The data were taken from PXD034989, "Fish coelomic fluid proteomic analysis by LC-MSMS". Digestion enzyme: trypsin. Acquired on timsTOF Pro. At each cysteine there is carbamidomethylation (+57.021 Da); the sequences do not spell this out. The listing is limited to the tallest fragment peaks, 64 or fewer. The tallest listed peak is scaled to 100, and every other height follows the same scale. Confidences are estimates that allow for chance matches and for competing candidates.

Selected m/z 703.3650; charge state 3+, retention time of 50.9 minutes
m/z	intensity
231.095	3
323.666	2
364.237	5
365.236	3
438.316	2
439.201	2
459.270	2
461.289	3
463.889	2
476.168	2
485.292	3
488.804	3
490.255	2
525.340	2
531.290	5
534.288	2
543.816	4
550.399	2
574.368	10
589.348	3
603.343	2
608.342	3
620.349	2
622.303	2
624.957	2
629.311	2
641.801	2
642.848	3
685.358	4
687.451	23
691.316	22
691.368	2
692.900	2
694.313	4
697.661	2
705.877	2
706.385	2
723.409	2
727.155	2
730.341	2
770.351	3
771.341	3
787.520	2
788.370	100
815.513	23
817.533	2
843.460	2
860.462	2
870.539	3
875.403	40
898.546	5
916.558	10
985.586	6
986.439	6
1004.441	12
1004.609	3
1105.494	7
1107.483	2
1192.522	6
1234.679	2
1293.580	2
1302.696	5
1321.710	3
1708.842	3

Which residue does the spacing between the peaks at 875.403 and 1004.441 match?
The gap comes to 129.038. The residue that fits is glutamate (E), residue mass 129.043.

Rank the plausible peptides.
{"IIHPLLQTSTESPCENLR": "firm, 99%"}

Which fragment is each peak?
231.10 int TE; 364.24 b3; 461.29 b4; 531.29 y4; 543.82 b10-H2O^2; 574.37 b5; 608.34 b11-H2O^2; 687.45 b6; 691.32 y5; 770.35 y6-H2O; 771.34 y6-NH3; 787.52 a7; 788.37 y6; 815.51 b7; 875.40 y7; 898.55 b8-H2O; 916.56 b8; 985.59 b9-H2O; 986.44 y8-H2O; 1004.44 y8; 1105.49 y9; 1192.52 y10; 1293.58 y11; 1302.70 b12-H2O

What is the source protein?
Low-density lipoprotein receptor-related protein 2 (LOC106585369, A0ABM3DW42, Salmo salar), residues 788 to 805; the same sequence is also encoded elsewhere (other genes: 1).

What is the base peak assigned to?
It is y6 at m/z 788.370: the last 6 residues (PCENLR), charge 1+.

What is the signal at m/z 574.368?
It is b5 at m/z 574.368: the first 5 residues (IIHPL), charge 1+.

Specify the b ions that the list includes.
b3, b4, b5, b6, b7 and b8.